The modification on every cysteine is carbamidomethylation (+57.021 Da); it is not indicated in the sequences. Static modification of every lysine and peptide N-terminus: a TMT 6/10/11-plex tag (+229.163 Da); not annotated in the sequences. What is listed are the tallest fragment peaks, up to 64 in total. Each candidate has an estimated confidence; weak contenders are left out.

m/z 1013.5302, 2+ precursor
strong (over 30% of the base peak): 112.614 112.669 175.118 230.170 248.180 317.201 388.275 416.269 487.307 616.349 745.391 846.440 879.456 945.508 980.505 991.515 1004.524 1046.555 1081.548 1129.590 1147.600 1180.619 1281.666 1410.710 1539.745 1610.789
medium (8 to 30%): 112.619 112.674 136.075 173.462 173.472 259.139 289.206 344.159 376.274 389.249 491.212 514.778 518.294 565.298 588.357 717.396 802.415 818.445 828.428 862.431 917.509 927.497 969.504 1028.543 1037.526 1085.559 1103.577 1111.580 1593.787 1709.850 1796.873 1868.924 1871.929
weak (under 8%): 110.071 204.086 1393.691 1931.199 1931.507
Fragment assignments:
  175.118 y1 +R
  389.249 y3 +LT
  518.294 y4 +E
  879.456 y7 +PYT
  980.505 y8 +T
  1081.548 y9 +T
  1180.619 y10 +V
  1281.666 y11 +T
  1410.710 y12 +E
  1539.745 y13 +E
  1610.789 y14 +A
  1709.850 y15 +V
  317.201 b1 +S
  416.269 b2 +V
  487.307 b3 +A
  616.349 b4 +E
  745.391 b5 +E
  846.440 b6 +T
  945.508 b7 +V
  1046.555 b8 +T
  1147.600 b9 +T
  259.139 y2-NH3
  862.431 y7-NH3
  1393.691 y12-NH3
  828.428 b6-H2O
  927.497 b7-H2O
  1028.543 b8-H2O
  1129.590 b9-H2O
  289.206 a1
  388.275 a2
  588.357 a4
  717.396 a5
  818.445 a6
  917.509 a7
  1004.524 precursor-H2O++
  491.212 PYTE internal
  136.075 imm Y
  230.170 intact tag
Best candidate: SVAEETVTTPYTELTR [firm]
PTMs: only the fixed ones; Monoisotopic mass: 2025.0469 Da; Intensity explained: 76%; Bonds covered: 12 of 15; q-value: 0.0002; Protein: Survival factor 1 (CTHT_0031420, G0S4L4); Residues: 27-42

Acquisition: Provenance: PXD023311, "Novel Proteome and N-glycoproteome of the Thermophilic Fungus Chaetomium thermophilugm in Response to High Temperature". Source species: Thermochaetoides thermophila. The proteins had been digested by trypsin. Spectra from Q Exactive Plus, fragmentation method HCD.